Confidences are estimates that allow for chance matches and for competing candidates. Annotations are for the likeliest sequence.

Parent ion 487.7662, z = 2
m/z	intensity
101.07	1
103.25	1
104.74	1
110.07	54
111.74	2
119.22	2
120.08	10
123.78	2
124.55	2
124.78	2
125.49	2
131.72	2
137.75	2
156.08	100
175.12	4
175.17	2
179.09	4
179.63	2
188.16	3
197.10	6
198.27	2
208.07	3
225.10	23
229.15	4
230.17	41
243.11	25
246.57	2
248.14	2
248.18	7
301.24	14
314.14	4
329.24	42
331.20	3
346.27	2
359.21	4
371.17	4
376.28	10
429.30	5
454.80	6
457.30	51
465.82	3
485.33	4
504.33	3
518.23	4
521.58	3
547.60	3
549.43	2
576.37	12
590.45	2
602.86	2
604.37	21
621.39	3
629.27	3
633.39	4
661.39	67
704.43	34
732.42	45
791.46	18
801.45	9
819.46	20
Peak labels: 156.08: y1, 243.11: y2, 314.14: y3, 371.17: y4, 518.23: y5, 329.24: b1, 457.30: b2, 604.37: b3, 661.39: b4, 732.42: b5, 819.46: b6, 225.10: y2-H2O, 629.27: y6-NH3, 801.45: b6-H2O, 301.24: a1, 429.30: a2, 576.37: a3, 704.43: a5, 791.46: a6, 101.07: imm(Q), 110.07: imm(H), 120.08: imm(F), 230.17: intact tag
Sequence: [+229.1629]-VQFGASH
Confidence in the match: 0.99
Modifications: a TMT 6/10/11-plex tag on the N-terminus | Formula: C41[13C]4H68N11[15N]O12 | Precursor mass error: -0.6 ppm | Protein: Afadin (AFDN, A0A8C0RDW1) | Location: 490-496 | Species: Canis lupus | Residues the ladder does not order: none

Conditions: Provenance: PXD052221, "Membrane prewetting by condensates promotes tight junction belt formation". The sample was prepared from Canis lupus familiaris. Sample details: strain: MDCK-II. Proteins were subjected to digestion with trypsin. MS used: Orbitrap Fusion Lumos.